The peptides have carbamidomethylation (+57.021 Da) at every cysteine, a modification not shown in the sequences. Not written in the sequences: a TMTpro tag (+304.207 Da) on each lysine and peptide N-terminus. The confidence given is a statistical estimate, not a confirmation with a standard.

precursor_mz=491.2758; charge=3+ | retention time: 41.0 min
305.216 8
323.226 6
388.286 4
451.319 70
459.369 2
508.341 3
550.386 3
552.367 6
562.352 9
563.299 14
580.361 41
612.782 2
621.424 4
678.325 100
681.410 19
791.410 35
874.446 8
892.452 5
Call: EEDLTEK
Certainty: 90%
Lower-ranked matches: EDEITEK [10%]
Formula: C51[13C]14H108N10[15N]4O23
Mass error: -0.5 ppm
Backbone bonds with an ion: 5 of 6
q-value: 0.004
Protein: Cystathionine beta-synthase (CBS, P35520)
Residues: 399-405
Organism: Homo sapiens
Observed mass: 1470.806 Da
Fragment ions (best match):
305.216 8 tag ion
323.226 6 ?
388.286 4 ?
451.319 70 y1
459.369 2 ?
508.341 3 ?
550.386 3 ?
552.367 6 ?
562.352 9 y2-H2O
563.299 14 b2
580.361 41 y2
612.782 2 ?
621.424 4 ?
678.325 100 b3
681.410 19 y3
791.410 35 b4
874.446 8 b5-H2O
892.452 5 b5

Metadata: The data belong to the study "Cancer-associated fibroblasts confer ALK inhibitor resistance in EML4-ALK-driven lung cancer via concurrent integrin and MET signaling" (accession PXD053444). The sample was taken from Homo sapiens. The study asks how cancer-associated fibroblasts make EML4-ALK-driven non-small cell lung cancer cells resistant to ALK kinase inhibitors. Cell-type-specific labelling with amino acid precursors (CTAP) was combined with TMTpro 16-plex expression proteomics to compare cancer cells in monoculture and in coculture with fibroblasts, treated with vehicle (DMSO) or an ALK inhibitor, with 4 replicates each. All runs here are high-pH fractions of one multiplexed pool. Sample details: run type: fraction series; extract: whole proteome (no phospho-enrichment); tmt channels: vehicle (DMSO) or ALK inhibitor (AL1), monoculture or coculture with fibroblasts, 4 replicates each; fraction: 03. Peptides were generated by digestion with trypsin. Mass spectrometer: Q Exactive.